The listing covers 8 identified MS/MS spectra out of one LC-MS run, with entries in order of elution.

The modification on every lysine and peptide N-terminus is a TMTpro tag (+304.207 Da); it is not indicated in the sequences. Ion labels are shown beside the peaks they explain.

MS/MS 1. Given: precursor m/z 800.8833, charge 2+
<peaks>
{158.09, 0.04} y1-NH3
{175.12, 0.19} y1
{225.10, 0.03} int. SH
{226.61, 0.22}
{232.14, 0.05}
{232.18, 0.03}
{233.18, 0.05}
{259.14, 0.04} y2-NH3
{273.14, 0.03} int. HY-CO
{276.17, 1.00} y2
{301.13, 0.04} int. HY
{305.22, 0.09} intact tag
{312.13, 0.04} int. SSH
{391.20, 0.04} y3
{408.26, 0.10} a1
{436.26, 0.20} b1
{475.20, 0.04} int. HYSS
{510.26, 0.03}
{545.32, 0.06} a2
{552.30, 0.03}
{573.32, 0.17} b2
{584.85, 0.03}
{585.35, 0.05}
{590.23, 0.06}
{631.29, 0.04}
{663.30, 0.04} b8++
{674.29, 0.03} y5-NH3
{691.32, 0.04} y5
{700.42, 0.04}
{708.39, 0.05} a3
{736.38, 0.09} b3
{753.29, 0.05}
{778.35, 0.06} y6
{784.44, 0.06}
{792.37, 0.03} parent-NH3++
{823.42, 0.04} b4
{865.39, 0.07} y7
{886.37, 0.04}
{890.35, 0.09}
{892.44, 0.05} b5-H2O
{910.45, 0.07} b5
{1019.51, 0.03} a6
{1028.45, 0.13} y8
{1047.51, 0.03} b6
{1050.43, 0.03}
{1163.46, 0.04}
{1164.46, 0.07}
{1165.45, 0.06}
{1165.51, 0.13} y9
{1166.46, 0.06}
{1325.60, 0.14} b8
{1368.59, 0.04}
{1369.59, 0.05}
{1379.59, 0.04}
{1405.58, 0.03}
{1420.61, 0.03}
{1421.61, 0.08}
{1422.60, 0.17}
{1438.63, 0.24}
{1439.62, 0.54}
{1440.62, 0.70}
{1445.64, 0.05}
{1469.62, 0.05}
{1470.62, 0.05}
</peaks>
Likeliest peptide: MHYSSHYDTR
Certainty: 0.99
Chemical formula: C63[13C]7H102N18[15N]2O21S | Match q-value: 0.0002 | Protein: Disks large-associated protein 2 (Dlgap2, Q8BJ42) | Location: 167-176 | Organism: Mus musculus | Order taken from the database: none

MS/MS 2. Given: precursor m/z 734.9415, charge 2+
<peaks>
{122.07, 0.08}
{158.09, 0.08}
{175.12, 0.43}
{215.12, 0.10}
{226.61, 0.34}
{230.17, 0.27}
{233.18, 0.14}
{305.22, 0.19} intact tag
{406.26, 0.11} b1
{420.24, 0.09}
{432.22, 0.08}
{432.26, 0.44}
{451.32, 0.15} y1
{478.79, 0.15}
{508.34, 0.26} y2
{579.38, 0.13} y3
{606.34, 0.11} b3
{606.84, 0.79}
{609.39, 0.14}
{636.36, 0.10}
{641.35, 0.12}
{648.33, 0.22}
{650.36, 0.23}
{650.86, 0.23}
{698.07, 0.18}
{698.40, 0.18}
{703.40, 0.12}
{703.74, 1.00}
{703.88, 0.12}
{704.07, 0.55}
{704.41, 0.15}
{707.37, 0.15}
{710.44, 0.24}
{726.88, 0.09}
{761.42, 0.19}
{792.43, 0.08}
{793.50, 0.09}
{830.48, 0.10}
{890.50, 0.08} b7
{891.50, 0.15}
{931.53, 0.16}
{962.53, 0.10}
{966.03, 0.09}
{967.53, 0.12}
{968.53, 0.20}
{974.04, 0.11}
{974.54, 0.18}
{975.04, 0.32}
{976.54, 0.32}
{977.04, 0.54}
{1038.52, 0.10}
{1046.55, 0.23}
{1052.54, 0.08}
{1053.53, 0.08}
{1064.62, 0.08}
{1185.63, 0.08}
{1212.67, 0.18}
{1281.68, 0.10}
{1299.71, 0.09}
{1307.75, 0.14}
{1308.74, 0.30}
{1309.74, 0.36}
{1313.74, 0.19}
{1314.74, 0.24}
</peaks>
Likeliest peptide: TAEAGGVAGK
Certainty: 0.90
Chemical formula: C51[13C]14H111N13[15N]4O20 | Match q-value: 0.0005 | Protein: Poly [ADP-ribose] polymerase 1 (Parp1, P11103) | Location: 88-97 | Organism: Mus musculus | Order taken from the database: A2-E3, A4-V7
Probably co-isolated: DNNLTTGK [z=2] - y3 609.39, b3 648.33, y4 710.44, b4 761.42

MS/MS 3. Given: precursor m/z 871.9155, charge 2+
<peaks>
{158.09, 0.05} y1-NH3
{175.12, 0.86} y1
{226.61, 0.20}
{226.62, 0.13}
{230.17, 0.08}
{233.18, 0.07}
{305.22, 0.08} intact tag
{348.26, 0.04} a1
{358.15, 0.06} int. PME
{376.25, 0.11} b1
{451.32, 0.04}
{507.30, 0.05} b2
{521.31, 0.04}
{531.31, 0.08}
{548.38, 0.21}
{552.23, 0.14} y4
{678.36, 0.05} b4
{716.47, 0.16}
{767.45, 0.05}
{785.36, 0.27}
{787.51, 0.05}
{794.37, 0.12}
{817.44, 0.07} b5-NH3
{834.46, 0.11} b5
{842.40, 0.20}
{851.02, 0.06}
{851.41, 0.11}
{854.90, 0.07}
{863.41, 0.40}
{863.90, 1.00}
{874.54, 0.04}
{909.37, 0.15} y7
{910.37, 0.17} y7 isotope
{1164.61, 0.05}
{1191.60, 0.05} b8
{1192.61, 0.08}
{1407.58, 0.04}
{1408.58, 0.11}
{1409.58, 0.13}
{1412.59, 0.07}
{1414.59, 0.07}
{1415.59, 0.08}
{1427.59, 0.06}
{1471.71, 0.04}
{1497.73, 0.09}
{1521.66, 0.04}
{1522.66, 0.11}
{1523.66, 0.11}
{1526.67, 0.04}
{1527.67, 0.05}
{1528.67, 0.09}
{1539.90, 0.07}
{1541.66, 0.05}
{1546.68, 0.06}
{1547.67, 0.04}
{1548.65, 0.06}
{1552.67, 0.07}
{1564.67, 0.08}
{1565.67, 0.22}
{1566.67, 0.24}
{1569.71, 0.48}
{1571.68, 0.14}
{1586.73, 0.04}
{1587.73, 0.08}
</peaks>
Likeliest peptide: AMGNRPMEMMDR
Certainty: 0.99
Chemical formula: C63[13C]7H120N20[15N]2O21S4 | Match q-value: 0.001 | Order taken from the database: G3-N4, P6-E8, M9-D11

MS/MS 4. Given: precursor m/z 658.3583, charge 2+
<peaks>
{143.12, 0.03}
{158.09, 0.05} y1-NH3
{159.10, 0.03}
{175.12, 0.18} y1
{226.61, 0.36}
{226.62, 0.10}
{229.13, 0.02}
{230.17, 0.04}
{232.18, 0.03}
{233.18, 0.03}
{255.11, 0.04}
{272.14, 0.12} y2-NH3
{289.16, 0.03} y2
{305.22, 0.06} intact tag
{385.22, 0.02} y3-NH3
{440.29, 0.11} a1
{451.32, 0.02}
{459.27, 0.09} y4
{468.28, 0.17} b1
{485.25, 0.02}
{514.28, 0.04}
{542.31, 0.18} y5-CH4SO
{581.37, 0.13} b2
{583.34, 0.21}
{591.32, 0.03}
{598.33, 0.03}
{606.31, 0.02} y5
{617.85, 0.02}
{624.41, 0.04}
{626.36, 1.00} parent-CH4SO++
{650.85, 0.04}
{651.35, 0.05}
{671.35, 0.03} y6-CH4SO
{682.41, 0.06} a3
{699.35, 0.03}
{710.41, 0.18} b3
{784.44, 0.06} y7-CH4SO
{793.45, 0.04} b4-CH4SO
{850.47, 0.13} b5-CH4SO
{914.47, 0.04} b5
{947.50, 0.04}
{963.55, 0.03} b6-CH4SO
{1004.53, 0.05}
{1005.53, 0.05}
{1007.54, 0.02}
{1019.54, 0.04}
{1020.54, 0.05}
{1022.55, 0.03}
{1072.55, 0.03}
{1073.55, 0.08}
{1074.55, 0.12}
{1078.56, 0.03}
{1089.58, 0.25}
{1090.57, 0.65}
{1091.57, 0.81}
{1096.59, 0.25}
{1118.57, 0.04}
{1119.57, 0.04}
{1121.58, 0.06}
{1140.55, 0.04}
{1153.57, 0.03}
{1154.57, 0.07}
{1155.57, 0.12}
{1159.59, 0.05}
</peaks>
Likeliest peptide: YLEM[+15.9949]GINR
Certainty: 0.99
Chemical formula: C51[13C]7H95N13[15N]2O17S | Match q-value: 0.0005 | Protein: Protein piccolo (Pclo, Q9QYX7) | Location: 3728-3735 | Organism: Mus musculus | Order taken from the database: none

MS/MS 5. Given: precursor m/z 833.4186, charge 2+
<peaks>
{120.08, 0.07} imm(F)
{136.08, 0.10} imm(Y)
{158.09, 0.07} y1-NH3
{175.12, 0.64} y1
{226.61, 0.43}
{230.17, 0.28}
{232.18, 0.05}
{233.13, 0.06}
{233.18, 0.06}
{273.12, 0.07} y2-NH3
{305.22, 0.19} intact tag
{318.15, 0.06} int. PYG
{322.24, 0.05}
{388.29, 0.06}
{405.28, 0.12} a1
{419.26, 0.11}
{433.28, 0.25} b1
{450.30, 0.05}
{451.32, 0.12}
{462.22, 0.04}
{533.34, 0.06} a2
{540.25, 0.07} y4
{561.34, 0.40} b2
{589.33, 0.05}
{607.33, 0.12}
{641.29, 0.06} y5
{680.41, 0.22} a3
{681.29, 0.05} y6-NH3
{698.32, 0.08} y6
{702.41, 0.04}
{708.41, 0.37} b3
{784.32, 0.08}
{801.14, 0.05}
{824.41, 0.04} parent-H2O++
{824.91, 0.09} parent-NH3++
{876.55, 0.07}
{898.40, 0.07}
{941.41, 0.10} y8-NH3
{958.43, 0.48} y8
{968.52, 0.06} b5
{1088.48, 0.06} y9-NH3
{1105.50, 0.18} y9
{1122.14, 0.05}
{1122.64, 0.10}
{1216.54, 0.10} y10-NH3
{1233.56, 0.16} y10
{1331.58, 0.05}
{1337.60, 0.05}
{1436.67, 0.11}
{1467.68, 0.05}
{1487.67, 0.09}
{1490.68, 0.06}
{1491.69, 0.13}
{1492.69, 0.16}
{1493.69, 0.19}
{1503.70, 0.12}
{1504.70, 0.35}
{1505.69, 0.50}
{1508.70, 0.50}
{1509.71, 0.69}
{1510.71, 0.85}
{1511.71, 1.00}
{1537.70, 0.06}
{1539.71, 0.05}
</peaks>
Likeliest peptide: QQFPYGTSYDR
Certainty: 0.99
Chemical formula: C69[13C]7H109N17[15N]2O23 | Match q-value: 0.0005 | Protein: AT-rich interactive domain-containing protein 1B (Arid1b, E9Q4N7) | Location: 1384-1394 | Organism: Mus musculus | Order taken from the database: P4-Y5, S8-D10

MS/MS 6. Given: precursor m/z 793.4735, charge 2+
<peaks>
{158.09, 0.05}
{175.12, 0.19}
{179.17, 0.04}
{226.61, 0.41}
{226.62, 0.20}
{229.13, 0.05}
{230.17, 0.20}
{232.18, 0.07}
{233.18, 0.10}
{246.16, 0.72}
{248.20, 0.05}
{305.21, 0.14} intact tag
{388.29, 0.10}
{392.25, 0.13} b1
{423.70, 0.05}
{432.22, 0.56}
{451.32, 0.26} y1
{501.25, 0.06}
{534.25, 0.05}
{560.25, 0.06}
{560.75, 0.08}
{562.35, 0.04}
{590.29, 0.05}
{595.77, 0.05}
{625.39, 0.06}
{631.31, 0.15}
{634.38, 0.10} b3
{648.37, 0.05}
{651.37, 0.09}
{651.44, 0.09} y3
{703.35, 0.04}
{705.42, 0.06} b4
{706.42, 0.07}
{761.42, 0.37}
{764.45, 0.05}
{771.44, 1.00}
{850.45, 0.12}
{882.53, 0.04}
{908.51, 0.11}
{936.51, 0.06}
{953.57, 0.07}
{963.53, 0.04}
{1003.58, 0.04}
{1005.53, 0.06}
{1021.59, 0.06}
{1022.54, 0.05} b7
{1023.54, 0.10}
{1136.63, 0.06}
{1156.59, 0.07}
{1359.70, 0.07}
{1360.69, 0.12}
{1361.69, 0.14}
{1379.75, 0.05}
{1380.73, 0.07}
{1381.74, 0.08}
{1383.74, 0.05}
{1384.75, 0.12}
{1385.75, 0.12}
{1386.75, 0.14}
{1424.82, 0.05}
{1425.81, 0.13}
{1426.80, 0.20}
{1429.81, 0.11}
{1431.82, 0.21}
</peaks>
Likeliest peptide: SLEATESIK
Certainty: 0.90
Chemical formula: C57[13C]14H122N12[15N]4O23 | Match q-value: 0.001 | Protein: Rho family-interacting cell polarization regulator 2 (Ripor2, Q80U16) | Location: 1013-1021 | Organism: Mus musculus | Order taken from the database: L2-E3, T5-E6

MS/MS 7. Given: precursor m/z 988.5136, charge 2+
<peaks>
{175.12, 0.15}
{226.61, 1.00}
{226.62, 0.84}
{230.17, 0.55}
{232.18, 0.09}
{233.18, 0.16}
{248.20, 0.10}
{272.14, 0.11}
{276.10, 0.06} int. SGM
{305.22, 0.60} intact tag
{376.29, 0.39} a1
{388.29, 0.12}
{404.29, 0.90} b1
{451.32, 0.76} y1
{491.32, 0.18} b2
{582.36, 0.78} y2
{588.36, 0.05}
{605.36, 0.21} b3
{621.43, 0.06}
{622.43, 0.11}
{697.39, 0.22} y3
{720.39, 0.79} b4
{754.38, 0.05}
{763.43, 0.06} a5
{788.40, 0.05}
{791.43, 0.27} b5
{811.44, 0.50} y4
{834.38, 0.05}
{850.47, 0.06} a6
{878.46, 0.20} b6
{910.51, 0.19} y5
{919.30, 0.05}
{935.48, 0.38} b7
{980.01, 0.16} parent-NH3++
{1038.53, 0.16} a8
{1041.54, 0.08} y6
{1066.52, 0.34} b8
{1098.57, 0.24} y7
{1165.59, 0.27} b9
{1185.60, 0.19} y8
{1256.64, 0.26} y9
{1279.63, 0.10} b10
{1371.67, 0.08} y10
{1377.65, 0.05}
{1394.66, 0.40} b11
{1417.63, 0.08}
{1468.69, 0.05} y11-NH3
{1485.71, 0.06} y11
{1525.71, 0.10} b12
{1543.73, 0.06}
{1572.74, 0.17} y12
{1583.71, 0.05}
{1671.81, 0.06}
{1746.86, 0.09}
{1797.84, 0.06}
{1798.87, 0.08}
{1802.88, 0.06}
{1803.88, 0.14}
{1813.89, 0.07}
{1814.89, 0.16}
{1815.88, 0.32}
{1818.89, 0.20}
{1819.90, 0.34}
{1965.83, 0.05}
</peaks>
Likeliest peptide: VSNDASGMVNDMK
Certainty: 0.99
Chemical formula: C69[13C]14H140N18[15N]4O28S2 | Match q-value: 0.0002 | Protein: Nuclear pore complex protein Nup214 (Nup214, Q80U93) | Location: 144-156 | Organism: Mus musculus | Order taken from the database: none

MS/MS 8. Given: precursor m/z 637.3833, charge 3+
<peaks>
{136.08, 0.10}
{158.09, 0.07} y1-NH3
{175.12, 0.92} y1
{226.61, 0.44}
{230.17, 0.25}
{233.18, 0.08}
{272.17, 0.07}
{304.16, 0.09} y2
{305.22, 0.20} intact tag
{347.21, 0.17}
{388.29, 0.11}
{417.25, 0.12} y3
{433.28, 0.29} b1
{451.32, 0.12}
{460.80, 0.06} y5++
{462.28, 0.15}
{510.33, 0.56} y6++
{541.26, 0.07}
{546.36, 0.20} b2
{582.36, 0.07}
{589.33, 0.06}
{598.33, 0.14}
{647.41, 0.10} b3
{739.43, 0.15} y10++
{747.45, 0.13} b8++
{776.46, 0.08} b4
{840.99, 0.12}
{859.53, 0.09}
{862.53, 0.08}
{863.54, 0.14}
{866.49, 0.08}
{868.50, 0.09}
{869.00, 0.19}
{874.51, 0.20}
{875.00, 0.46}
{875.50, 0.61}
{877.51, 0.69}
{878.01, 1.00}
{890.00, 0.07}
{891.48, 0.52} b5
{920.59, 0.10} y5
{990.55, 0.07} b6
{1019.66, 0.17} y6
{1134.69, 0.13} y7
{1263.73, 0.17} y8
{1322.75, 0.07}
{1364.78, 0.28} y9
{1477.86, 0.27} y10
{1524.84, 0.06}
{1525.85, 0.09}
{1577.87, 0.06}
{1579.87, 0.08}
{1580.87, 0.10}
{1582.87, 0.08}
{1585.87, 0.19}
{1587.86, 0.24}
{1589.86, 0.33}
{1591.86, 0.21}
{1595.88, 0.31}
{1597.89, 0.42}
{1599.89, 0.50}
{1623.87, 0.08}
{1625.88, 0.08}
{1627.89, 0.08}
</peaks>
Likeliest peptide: QLTEDVAKLER
Certainty: 0.99
Chemical formula: C71[13C]14H146N18[15N]4O26 | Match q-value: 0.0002 | Protein: Deubiquitinase OTUD6B (Otud6b, Q8K2H2) | Location: 47-57 | Organism: Mus musculus | Order taken from the database: A7-K8

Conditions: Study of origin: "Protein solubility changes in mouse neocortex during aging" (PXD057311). In terms of species, the sample is from Mus musculus. Experimental condition: run type: fraction series; material: neocortex; fraction: basic pH fraction 64. Enzyme: trypsin. The fragmentation method was HCD, and the measurements were made on Orbitrap Exploris 480.